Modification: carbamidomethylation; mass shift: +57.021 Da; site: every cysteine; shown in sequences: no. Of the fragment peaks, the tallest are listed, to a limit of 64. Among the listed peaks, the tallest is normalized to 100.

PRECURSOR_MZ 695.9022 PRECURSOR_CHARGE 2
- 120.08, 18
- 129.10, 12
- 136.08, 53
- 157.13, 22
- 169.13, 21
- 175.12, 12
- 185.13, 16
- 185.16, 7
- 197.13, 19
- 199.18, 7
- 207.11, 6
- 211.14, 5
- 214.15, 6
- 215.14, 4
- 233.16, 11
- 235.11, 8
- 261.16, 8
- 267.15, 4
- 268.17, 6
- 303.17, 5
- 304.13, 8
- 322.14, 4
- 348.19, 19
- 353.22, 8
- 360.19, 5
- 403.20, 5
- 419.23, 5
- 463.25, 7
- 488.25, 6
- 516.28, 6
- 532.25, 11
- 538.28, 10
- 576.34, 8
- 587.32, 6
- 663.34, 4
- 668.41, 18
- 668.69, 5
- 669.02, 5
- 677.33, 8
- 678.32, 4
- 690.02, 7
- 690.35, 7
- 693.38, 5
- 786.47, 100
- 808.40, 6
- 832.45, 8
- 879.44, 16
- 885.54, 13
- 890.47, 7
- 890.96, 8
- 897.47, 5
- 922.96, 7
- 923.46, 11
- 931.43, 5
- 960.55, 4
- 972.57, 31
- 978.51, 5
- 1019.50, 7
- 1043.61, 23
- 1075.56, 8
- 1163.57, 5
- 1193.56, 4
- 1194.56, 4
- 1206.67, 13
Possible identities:
* ALYASVPIIQSTK: high
Modified residues: none
Calculated mass: 1389.7868 Da
Error: +2.2 ppm
Bonds covered: 7 of 12
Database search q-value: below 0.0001
Precursor neutral mass: 1389.790 Da
Residues the ladder does not order: A1-L2, P7-I8, Q10-K13
Fragment matches:
- 120.08, 18 "none"
- 129.10, 12 "y(1)-H2O"
- 136.08, 53 "imm Y"
- 157.13, 22 "a(2)"
- 169.13, 21 "int(VP-CO)"
- 175.12, 12 "none"
- 185.13, 16 "b(2)"
- 185.16, 7 "none"
- 197.13, 19 "int(VP)"
- 199.18, 7 "none"
- 207.11, 6 "int(YA-CO)"
- 211.14, 5 "int(PI)"
- 214.15, 6 "none"
- 215.14, 4 "none"
- 233.16, 11 "none"
- 235.11, 8 "int(YA)"
- 261.16, 8 "none"
- 267.15, 4 "none"
- 268.17, 6 "none"
- 303.17, 5 "none"
- 304.13, 8 "int(YAS-H2O)"
- 322.14, 4 "int(YAS)"
- 348.19, 19 "b(3)"
- 353.22, 8 "none"
- 360.19, 5 "none"
- 403.20, 5 "none"
- 419.23, 5 "b(4)"
- 463.25, 7 "y(4)"
- 488.25, 6 "b(5)-H2O"
- 516.28, 6 "none"
- 532.25, 11 "none"
- 538.28, 10 "none"
- 576.34, 8 "y(5)"
- 587.32, 6 "b(6)-H2O"
- 663.34, 4 "none"
- 668.41, 18 "none"
- 668.69, 5 "none"
- 669.02, 5 "none"
- 677.33, 8 "none"
- 678.32, 4 "none"
- 690.02, 7 "none"
- 690.35, 7 "none"
- 693.38, 5 "none"
- 786.47, 100 "y(7)"
- 808.40, 6 "none"
- 832.45, 8 "none"
- 879.44, 16 "none"
- 885.54, 13 "y(8)"
- 890.47, 7 "none"
- 890.96, 8 "none"
- 897.47, 5 "none"
- 922.96, 7 "none"
- 923.46, 11 "none"
- 931.43, 5 "none"
- 960.55, 4 "none"
- 972.57, 31 "y(9)"
- 978.51, 5 "none"
- 1019.50, 7 "none"
- 1043.61, 23 "y(10)"
- 1075.56, 8 "none"
- 1163.57, 5 "none"
- 1193.56, 4 "none"
- 1194.56, 4 "none"
- 1206.67, 13 "y(11)"

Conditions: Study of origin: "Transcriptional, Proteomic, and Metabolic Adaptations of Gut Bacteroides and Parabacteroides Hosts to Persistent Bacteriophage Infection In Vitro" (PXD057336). Protease used: trypsin. Acquisition: HCD on Orbitrap Exploris 480.